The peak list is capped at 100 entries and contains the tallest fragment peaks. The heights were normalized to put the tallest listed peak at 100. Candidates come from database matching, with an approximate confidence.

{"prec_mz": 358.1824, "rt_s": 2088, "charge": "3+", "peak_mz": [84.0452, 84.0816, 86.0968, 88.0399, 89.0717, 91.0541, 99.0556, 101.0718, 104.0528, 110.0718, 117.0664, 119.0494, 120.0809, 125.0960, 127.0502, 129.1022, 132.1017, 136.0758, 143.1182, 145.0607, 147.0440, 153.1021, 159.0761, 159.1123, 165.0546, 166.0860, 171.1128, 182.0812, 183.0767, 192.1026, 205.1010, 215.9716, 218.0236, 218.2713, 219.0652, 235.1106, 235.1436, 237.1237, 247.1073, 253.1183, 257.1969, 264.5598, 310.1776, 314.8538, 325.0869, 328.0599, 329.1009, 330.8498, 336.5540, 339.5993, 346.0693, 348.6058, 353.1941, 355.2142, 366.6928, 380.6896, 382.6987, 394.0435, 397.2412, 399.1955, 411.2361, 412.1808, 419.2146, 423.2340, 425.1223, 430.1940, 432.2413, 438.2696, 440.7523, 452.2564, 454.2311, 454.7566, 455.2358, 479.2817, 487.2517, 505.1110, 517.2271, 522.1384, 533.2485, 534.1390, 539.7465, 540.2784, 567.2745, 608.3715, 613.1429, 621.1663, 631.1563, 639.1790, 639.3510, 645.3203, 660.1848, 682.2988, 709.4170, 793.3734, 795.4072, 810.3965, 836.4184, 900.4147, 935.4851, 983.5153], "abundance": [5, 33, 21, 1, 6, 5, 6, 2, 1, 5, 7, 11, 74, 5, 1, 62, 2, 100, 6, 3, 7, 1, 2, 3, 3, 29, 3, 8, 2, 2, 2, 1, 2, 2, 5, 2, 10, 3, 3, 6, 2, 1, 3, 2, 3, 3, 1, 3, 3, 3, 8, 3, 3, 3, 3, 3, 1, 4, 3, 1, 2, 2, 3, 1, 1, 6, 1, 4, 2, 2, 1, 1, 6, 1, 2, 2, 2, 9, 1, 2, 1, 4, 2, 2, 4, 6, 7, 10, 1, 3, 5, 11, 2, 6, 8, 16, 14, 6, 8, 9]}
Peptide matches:
- YVKDDKASF: secure, 99%
PTMs: none | Molecular formula: C49H73N11O16 | Calculated mass: 1071.5237 Da | Explained intensity: 45% | Cleavages seen: 7 of 8 | Source protein: E3 ubiquitin-protein ligase MYCBP2 (MYCBP2, O75592) | Protein positions: 2127-2135
Explained peaks:
136.0758,Y immonium
120.0809,F immonium
84.0816,K-NH3 immonium
166.0860,y1
810.3965,y7
682.2988,y6
235.1436,a2
430.1940,internal-DDKA
793.3734,y7-NH3
253.1183,y2
455.2358,y8++
452.2564,y4
487.2517,internal-KDDK
567.2745,y5
235.1106,y2-H2O
88.0399,D immonium
454.2311,b8++

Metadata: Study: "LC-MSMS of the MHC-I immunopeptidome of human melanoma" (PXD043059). Material from Homo sapiens was analysed. Conditions of this sample: extract: MHC class I immunoprecipitated peptides. Sample preparation did not include digestion with a protease. Acquisition instrument: orbitrap.